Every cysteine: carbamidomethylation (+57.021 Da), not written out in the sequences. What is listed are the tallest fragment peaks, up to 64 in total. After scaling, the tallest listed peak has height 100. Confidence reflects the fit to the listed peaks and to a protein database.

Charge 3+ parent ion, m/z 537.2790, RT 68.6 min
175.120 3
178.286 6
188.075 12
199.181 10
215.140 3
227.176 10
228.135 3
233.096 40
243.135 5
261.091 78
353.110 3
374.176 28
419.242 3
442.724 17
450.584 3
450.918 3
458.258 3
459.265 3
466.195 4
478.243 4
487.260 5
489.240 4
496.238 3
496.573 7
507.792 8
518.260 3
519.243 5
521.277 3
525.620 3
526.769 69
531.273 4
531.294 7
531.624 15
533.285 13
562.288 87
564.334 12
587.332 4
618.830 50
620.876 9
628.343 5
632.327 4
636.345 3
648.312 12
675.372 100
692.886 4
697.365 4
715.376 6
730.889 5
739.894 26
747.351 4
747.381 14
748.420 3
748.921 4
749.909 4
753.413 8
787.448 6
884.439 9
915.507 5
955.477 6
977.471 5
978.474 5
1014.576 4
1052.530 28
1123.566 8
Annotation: 175.120 y1 +R; 419.242 y3 +PF; 533.285 y4 +N; 648.312 y5 +D; 747.381 y6 +V; 884.439 y7 +H; 442.724 y7^2+; 955.477 y8 +A; 478.243 y8^2+; 1052.530 y9 +P; 526.769 y9^2+; 1123.566 y10 +A; 562.288 y10^2+; 618.830 y11^2+ +I; 675.372 y12^2+ +L; 450.584 y12^3+; 739.894 y13^2+ +E; 261.091 b2 +ME; 374.176 b3 +L; 487.260 b4 +I; 518.260 y9-NH3^2+; 730.889 y13-H2O^2+; 233.096 a2; 459.265 a4; 531.273 p-H2O^3+; 199.181 int(LI-CO); 215.140 int(EL-CO); 227.176 int(LI); 243.135 int(EL); 450.918 y12^3+ M+1
Best candidate: MELIAPAHVDNPFR, 0.99
Chemical formula: C72H112N20O20S | Error: +4.3 ppm | Bonds covered: 12 of 13 | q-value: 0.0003 | Source protein: Probable ATP-binding protein YheS (yheS, P63390) | Protein's organism: Escherichia coli | Neutral mass: 1608.815 Da | Residues whose order the peaks leave open: P12-F13

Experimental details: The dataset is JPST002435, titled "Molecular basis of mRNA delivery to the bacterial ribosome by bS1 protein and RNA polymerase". Sample species: Escherichia coli. The sample: fraction: peptide SEC fraction 10. Enzyme: trypsin. Fragmentation: HCD; instrument: Orbitrap Fusion Lumos.